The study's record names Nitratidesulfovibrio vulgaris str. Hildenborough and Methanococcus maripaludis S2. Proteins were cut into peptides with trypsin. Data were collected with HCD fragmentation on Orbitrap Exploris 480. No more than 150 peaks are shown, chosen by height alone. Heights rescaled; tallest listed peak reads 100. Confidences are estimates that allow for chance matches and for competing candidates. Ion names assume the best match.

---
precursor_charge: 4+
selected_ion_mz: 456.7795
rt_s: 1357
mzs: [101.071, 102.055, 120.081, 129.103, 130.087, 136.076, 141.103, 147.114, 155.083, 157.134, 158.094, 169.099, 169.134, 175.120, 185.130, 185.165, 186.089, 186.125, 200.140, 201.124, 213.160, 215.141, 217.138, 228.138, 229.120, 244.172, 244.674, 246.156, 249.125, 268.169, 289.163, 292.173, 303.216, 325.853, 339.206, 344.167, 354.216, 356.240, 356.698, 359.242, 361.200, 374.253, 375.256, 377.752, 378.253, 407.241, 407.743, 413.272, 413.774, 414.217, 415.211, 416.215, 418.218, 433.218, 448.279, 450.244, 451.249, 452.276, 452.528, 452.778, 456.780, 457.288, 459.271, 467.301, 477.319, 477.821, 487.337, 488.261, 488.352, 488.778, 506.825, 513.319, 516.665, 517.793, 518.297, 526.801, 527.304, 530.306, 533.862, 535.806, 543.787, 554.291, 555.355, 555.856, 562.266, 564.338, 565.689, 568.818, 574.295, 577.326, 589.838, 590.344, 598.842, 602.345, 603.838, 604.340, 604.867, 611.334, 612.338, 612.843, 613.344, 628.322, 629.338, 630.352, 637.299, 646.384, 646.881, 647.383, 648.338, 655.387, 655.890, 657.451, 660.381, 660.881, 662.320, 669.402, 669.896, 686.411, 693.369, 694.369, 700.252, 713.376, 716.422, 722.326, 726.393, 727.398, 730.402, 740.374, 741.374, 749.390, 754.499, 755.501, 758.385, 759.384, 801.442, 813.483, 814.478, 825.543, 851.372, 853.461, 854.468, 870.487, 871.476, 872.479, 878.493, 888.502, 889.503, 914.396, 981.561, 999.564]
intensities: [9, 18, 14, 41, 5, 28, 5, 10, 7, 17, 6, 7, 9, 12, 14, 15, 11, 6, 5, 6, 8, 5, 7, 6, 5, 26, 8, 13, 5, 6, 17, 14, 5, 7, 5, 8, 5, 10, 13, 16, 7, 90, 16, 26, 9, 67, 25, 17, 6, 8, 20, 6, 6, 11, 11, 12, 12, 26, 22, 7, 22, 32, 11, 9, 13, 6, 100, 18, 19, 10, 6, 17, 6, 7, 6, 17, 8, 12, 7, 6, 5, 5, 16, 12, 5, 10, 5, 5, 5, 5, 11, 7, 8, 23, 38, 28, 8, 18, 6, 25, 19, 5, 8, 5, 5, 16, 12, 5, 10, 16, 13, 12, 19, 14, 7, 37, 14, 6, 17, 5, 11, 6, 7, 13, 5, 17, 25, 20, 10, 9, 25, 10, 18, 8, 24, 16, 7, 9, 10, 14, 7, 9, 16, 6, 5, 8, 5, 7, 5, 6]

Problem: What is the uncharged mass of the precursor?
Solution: 1823.089 Da, which is the difference m/z − 1.00728 multiplied by 4.

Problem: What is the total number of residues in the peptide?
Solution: It has 16 residues.

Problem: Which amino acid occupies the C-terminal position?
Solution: Lysine (K)

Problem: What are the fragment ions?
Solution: 147.114: y1 +K; 303.216: y2 +R; 374.253: y3 +A; 487.337: y4 +I; 244.172: y4²⁺; 657.451: y6 +GI; 754.499: y7 +P; 377.752: y7²⁺; 825.543: y8 +A; 413.272: y8²⁺; 477.319: y9²⁺ +K; 533.862: y10²⁺ +L; 356.240: y10³⁺; 516.665: y14³⁺; 565.689: y15³⁺ +F; 433.218: b3 +EFR; 629.338: b5 +PV; 758.385: b6 +E; 871.476: b7 +L; 999.564: b8 +K; 535.806: b9²⁺ +A; 612.843: b11²⁺ +PG; 129.103: y1-H2O; 130.087: y1-NH3; 415.211: b3-H2O; 611.334: b5-H2O; 740.374: b6-H2O; 853.461: b7-H2O; 981.561: b8-H2O; 526.801: b9-H2O²⁺; 603.838: b11-H2O²⁺; 660.381: b12-H2O²⁺; 102.055: a1; 249.125: a2; 452.276: p-H2O⁴⁺; 452.528: p-NH3⁴⁺; 456.780: p⁴⁺; 141.103: AP-CO internal; 155.083: PG internal; 157.134: IA-CO internal; 169.099: AP internal; 185.130: IA internal; 200.140: KA internal; 201.124: VE-CO internal; 229.120: VE internal; 268.169: PGI internal; 339.206: APGI internal; 354.216: KAPG internal; 120.081: imm(F); 244.674: y4²⁺ isotope; 375.256: y3 isotope; 378.253: y7²⁺ isotope; 413.774: y8²⁺ isotope; 416.215: b3-H2O isotope; 452.778: p-NH3⁴⁺ isotope; 477.821: y9²⁺ isotope; 527.304: b9-H2O²⁺ isotope; 604.340: b11-H2O²⁺ isotope; 612.338: b5-H2O isotope; 613.344: b11²⁺ isotope; 660.881: b12-H2O²⁺ isotope; 741.374: b6-H2O isotope; 755.501: y7 isotope; 759.384: b6 isotope; 854.468: b7-H2O isotope; 872.479: b7 isotope

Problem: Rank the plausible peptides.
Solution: EFRPVELKAPGIIARK [firm]

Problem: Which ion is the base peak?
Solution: m/z 487.337 = y4; the last 4 residues (IARK), charge 1+.

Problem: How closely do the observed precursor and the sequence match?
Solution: From the calculated m/z, 456.7768, an error of +5.9 ppm follows.

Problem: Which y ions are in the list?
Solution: y1, y2, y3, y4, y6, y7, y8, y9, y10, y14 and y15.

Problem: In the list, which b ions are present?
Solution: b3, b5, b6, b7, b8, b9 and b11.